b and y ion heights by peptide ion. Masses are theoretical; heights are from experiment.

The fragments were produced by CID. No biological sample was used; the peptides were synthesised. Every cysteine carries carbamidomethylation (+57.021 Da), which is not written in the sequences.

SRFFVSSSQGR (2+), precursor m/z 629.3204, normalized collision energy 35
175.119 : 9 = y1, 232.140 : 147 = y2, 244.140 : 886 = b2, 311.151 : 183 = y6^2, 319.176 : 39 = b5^2, 360.199 : 306 = y3, 391.209 : 276 = b3, 406.208 : 38 = b7^2,
434.220 : 196 = y8^2, 447.231 : 700 = y4, 449.725 : 196 = b8^2, 507.754 : 1083 = y9^2, 534.263 : 1315 = y5, 538.277 : 817 = b4, 542.265 : 325 = b10^2, 585.804 : 496 = y10^2,
621.295 : 10000 = y6, 637.346 : 1005 = b5, 720.363 : 2114 = y7, 724.378 : 857 = b6, 811.410 : 438 = b7, 867.432 : 2461 = y8, 898.442 : 542 = b8, 1014.500 : 3726 = y9,
1026.500 : 1016 = b9, 1083.522 : 829 = b10

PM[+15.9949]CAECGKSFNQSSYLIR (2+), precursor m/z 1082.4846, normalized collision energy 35
401.287 : 3459 = y3, 405.126 : 778 = b3, 476.163 : 580 = b4, 519.196 : 73 = b9^2, 564.296 : 530 = y9^2, 564.350 : 530 = y4, 605.206 : 1383 = b5, 651.382 : 1522 = y5,
671.859 : 653 = y11^2, 700.370 : 323 = y12^2, 738.414 : 2979 = y6, 757.297 : 602 = b13^2, 765.236 : 983 = b6, 780.385 : 876 = y13^2, 800.813 : 407 = b14^2, 866.473 : 1478 = y7,
880.425 : 1324 = y15^2, 882.345 : 278 = b15^2, 950.353 : 5576 = b8, 960.441 : 4951 = y16^2, 980.516 : 2203 = y8, 995.429 : 1129 = b17^2, 1033.958 : 3071 = y17^2, 1037.385 : 3728 = b9,
1127.584 : 2761 = y9, 1184.453 : 501 = b10, 1214.616 : 10000 = y10, 1342.711 : 1503 = y11, 1399.733 : 3127 = y12, 1426.555 : 475 = b12, 1513.587 : 280 = b13, 1559.763 : 4753 = y13,
1688.806 : 1903 = y14, 1759.843 : 1064 = y15, 1763.682 : 2583 = b15, 1876.766 : 430 = b16, 1919.874 : 930 = y16, 1989.850 : 1289 = b17

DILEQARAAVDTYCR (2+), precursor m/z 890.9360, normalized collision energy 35
335.150 : 82 = y2, 342.202 : 80 = b3, 449.243 : 20 = b8^2, 471.245 : 98 = b4, 478.219 : 28 = y8^2, 484.762 : 33 = b9^2, 498.213 : 221 = y3, 534.296 : 21 = b10^2,
556.269 : 209 = y9^2, 591.788 : 127 = y10^2, 591.809 : 127 = b11^2, 599.261 : 9053 = y4, 599.304 : 9053 = b5, 642.333 : 72 = b12^2, 655.817 : 2124 = y11^2, 670.341 : 149 = b6,
714.288 : 895 = y5, 720.338 : 176 = y12^2, 776.880 : 380 = y13^2, 813.356 : 475 = y6, 826.442 : 666 = b7, 833.422 : 9248 = y14^2, 884.393 : 348 = y7, 897.479 : 109 = b8,
955.430 : 1283 = y8, 968.516 : 349 = b9, 1067.584 : 1809 = b10, 1111.531 : 166 = y9, 1182.568 : 10000 = y10, 1182.611 : 10000 = b11, 1283.659 : 374 = b12, 1310.627 : 15 = y11,
1439.670 : 10 = y12, 1446.722 : 429 = b13, 1552.754 : 2 = y13, 1606.753 : 342 = b14

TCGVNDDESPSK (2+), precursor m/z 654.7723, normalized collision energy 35
234.145 : 439 = y2, 262.086 : 2389 = b2, 319.107 : 1122 = b3, 331.198 : 1959 = y3, 389.167 : 16 = y7^2, 418.175 : 3259 = b4, 418.230 : 3259 = y4, 446.188 : 17 = y8^2,
495.722 : 19 = y9^2, 524.233 : 50 = y10^2, 532.218 : 428 = b5, 547.272 : 1110 = y5, 604.248 : 2004 = y11^2, 647.245 : 377 = b6, 662.299 : 775 = y6, 762.272 : 551 = b7,
777.326 : 1323 = y7, 891.315 : 6978 = b8, 891.369 : 6978 = y8, 978.347 : 655 = b9, 990.437 : 1019 = y9, 1047.459 : 10000 = y10, 1075.400 : 41 = b10, 1162.432 : 144 = b11,
1207.490 : 41 = y11